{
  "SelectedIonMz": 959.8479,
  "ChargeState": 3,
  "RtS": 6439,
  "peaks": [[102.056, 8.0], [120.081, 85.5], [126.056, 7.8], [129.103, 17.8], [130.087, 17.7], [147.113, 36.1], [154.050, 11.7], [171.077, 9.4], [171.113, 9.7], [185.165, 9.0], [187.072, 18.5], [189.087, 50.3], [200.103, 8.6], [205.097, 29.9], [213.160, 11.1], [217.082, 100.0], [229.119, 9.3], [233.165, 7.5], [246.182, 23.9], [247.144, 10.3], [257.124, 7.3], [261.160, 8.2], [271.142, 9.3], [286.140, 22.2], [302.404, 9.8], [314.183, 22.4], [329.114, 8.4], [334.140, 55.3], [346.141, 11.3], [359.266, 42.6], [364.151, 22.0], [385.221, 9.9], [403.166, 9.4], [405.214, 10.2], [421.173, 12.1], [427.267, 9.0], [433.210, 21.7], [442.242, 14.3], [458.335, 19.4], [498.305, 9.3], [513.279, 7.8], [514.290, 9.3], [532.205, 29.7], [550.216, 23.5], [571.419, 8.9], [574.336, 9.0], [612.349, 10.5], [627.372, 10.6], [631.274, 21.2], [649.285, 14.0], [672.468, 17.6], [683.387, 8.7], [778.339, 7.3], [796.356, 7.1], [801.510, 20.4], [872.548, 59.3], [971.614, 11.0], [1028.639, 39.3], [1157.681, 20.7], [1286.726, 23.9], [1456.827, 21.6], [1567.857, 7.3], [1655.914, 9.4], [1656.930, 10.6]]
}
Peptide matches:
* SEFGEVFLAK(gg)AQGLEEGVAETLVLVK, probability 0.99
Mods: a diglycine remnant of ubiquitin on K10
Chemical formula: C130H209N31O42
Calculated monoisotopic mass: 2876.5171 Da
Intensity explained: 91%
Bonds covered: 20 of 25
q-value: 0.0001
Organism: Homo sapiens
Precursor neutral mass: 2876.522 Da
Ion assignments:
147.113  y1
246.182  y2
359.266  y3
458.335  y4
571.419  y5
672.468  y6
801.510  y7
872.548  y8
971.614  y9
1028.639  y10
1157.681  y11
1286.726  y12
1456.827  y14
1655.914  y16
217.082  b2
364.151  b3
421.173  b4
550.216  b5
649.285  b6
796.356  b7
129.103  y1-H2O
130.087  y1-NH3
1567.857  y15-NH3
346.141  b3-H2O
403.166  b4-H2O
532.205  b5-H2O
631.274  b6-H2O
778.339  b7-H2O
189.087  a2
171.113  internal-GL
185.165  internal-LV-CO
187.072  internal-GE
200.103  internal-AQ
205.097  internal-FG
213.160  internal-LV
229.119  internal-EV
233.165  internal-FL-CO
247.144  internal-VF
257.124  internal-AQG
261.160  internal-FL
286.140  internal-GEV
314.183  internal-AK(gg)
334.140  internal-EFG
385.221  internal-AK(gg)A
427.267  internal-LAK(gg)
433.210  internal-FGEV
442.242  internal-K(gg)AQ
498.305  internal-LAK(gg)A
513.279  internal-AK(gg)AQ
574.336  internal-FLAK(gg)
102.056  imm(E)
120.081  imm(F)
1656.930  y16 M+1

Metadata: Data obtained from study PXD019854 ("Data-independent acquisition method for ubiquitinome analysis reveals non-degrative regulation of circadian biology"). Organism of origin: Homo sapiens. Experimental condition: strain: U2OS; material: cells; treatment: MG132 (proteasome inhibitor); dose: 10 µM; time: 4 h; medium: DMEM with 10% fetal bovine serum; extract: diGly (K-ε-GG) antibody enrichment; fraction: pool P2. The peptides come from proteins digested with trypsin. Acquisition: HCD on Q Exactive.